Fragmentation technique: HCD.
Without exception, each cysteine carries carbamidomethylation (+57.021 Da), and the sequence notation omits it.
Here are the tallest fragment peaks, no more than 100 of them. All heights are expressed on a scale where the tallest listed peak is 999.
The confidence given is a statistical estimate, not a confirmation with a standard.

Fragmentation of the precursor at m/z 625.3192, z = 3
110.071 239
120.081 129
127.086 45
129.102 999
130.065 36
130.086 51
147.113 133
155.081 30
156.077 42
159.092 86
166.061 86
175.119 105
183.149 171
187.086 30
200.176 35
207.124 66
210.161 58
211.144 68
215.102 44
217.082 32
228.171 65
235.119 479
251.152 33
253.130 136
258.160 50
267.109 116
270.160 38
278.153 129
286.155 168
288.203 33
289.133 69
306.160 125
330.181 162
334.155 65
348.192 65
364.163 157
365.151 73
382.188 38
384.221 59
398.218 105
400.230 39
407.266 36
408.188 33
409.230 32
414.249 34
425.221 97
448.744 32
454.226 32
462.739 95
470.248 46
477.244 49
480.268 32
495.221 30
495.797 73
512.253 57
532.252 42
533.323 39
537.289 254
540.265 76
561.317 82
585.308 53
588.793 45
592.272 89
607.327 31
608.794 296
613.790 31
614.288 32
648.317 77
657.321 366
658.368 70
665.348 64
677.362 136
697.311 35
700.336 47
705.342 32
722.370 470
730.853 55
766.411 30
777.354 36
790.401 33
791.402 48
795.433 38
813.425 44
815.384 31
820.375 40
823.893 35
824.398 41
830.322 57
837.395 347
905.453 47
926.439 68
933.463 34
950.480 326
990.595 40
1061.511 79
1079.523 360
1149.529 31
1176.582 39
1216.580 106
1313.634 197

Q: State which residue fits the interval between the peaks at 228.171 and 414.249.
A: The separation is 186.078, consistent with tryptophan (W) at residue mass 186.079.

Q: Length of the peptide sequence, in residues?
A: Peptide length = 16 residues.

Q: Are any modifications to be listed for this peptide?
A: Modifications to report: none.

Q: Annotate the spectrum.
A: 110.07 (imm H), 120.08 (imm F), 156.08 (y1+), 159.09 (imm W), 200.18 (a2+), 210.16 (b2-H2O+), 211.14 (b2-NH3+), 228.17 (b2+), 235.12 (y2-H2O+), 253.13 (y2+), 258.16 (internal VW-CO), 267.11 (internal HE), 286.16 (internal VW), 306.16 (internal WF-CO), 334.16 (internal WF), 364.16 (internal PHE), 382.19 (internal FPH), 398.22 (b6++), 409.23 (y3+), 414.25 (b3+), 454.23 (b7-NH3++), 462.74 (b7++), 477.24 (internal PHEL), 480.27 (y4+), 495.22 (internal HELD), 533.32 (a4+), 537.29 (y5+), 540.27 (y10++), 561.32 (b4+), 592.27 (internal PHELD), 608.79 (y11++), 648.32 (y6-NH3+), 657.32 (y12++), 658.37 (b5+), 665.35 (y6+), 705.34 (y7-NH3+), 722.37 (y7+), 730.85 (y13++), 795.43 (b6+), 815.38 (y14-NH3++), 820.38 (y8-NH3+), 823.89 (y14++), 824.40 (y14++ 13C), 837.40 (y8+), 950.48 (y9+), 1061.51 (y10-H2O+), 1079.52 (y10+), 1216.58 (y11+), 1313.63 (y12+)

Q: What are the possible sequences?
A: KVWFPHELDGQGARPH
ID confidence: almost certain, 99%
Alternative assignments: none

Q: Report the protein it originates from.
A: Microtubule-associated protein 1A (MAP1A, P78559), residues 1705 to 1720.

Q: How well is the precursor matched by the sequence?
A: -1.4 ppm, based on a calculated m/z of 625.3201.